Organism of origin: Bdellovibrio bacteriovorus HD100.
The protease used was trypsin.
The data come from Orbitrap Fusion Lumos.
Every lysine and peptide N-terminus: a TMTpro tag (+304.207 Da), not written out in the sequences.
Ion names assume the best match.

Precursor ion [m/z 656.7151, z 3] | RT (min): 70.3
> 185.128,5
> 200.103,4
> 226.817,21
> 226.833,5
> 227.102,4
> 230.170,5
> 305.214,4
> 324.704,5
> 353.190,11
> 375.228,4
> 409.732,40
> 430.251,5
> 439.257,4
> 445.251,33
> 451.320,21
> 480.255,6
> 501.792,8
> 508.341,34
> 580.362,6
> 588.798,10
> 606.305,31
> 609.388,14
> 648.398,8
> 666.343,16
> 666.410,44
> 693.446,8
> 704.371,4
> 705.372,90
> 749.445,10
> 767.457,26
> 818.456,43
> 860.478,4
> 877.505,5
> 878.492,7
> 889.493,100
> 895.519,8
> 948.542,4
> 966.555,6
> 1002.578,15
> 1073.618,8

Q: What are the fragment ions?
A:
451.320: y1
508.341: y2
609.388: y3
666.410: y4
767.457: y5
895.519: y6
966.555: y7
606.305: b3
705.372: b4
818.456: b5
889.493: b6
1002.578: b7
1073.618: b8
648.398: y4-H2O
324.704: y4-H2O^2+
749.445: y5-H2O
375.228: y5-H2O^2+
877.505: y6-H2O
878.492: y6-NH3
439.257: y6-H2O^2+
948.542: y7-H2O
185.128: internal-LA
200.103: internal-AQ
305.214: cleaved tag

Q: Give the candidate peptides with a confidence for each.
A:
* GEDVLAIAQTGTGK (99%)

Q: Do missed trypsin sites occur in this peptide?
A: Missed sites: 0.